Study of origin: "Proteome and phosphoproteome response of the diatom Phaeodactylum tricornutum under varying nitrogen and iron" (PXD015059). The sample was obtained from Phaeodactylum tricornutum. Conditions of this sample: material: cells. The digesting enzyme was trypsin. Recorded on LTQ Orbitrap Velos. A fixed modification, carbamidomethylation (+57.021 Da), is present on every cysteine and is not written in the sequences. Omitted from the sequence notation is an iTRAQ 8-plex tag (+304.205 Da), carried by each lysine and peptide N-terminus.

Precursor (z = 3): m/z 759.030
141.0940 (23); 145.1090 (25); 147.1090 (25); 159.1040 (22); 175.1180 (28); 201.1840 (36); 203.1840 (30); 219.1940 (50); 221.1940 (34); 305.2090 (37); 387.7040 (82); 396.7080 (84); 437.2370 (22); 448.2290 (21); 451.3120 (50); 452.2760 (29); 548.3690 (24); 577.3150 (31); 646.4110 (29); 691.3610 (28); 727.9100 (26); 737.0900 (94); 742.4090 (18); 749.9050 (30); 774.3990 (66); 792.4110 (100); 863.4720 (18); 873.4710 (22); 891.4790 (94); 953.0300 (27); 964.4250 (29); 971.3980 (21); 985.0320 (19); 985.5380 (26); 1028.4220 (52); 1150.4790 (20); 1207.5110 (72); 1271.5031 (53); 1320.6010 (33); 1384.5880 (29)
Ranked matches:
  SNANTVIGGEGGGFM[+15.9949]DRSW, probable
Modifications: oxidation on M15; Elemental formula: C89[13C]7H147N28[15N]O33S; Calculated monoisotopic mass: 2274.0642 Da; Share of listed intensity explained: 41%; Cleavages seen: 7 of 18; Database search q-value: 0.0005; Protein match: Uncharacterized protein (PTTT1_LOCUS37578, A0A8J9SBM9)
Fragment ions:
305.21	tag ion
448.23	y3
691.36	b4
774.40	b5-H2O
792.41	b5
873.47	b6-H2O
891.48	b6
964.43	y9-CH4SO
971.40	y8
1028.42	y9
1150.48	y11-CH4SO
1207.51	y12-CH4SO
1271.50	y12
1384.59	y13